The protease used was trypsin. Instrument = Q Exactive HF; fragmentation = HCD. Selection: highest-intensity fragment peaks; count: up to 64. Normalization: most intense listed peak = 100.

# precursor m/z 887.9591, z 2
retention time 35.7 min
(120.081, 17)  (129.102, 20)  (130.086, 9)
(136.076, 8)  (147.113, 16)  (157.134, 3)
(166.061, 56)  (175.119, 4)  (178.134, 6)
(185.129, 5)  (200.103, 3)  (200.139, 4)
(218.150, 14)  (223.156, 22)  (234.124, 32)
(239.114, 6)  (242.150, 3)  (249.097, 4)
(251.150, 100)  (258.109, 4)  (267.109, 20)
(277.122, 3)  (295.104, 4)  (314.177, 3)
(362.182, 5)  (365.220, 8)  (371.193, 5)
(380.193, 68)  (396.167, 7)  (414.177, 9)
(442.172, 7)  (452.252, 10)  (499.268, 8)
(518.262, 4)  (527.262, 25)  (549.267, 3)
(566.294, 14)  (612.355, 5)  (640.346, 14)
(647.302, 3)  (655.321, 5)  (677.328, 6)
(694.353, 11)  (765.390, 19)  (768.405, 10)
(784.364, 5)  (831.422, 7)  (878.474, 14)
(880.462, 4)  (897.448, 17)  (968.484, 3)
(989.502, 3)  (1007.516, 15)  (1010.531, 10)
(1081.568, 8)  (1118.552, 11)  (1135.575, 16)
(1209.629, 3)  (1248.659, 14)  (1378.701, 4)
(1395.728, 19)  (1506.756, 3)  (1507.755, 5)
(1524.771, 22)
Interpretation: IHEFLQELAQNSFAK
Match confidence: near certain
Modifications: none; Error: -0.8 ppm; Intensity explained: 82%; Backbone bonds with an ion: 14 of 14; Observed mass: 1773.904 Da; Order not shown by the fragments: none
Peak assignments:
147.113 → y1
218.150 → y2
365.220 → y3
452.252 → y4
566.294 → y5
694.353 → y6
765.390 → y7
878.474 → y8
1007.516 → y9
1135.575 → y10
1248.659 → y11
1395.728 → y12
1524.771 → y13
831.422 → y14^2+
251.150 → b2
380.193 → b3
527.262 → b4
640.346 → b5
768.405 → b6
897.448 → b7
1010.531 → b8
1081.568 → b9
1209.629 → b10
129.102 → y1-H2O
130.086 → y1-NH3
200.139 → y2-H2O
549.267 → y5-NH3
677.328 → y6-NH3
989.502 → y9-H2O
1118.552 → y10-NH3
1378.701 → y12-NH3
1506.756 → y13-H2O
1507.755 → y13-NH3
362.182 → b3-H2O
223.156 → a2
499.268 → a4
612.355 → a5
157.134 → internal LA-CO
185.129 → internal LA
200.103 → internal AQ
239.114 → internal HE-CO
242.150 → internal LQ
249.097 → internal HE-H2O
258.109 → internal QE
267.109 → internal HE
371.193 → internal LQE
396.167 → internal HEF-H2O
414.177 → internal HEF
518.262 → internal EFLQ
120.081 → immonium F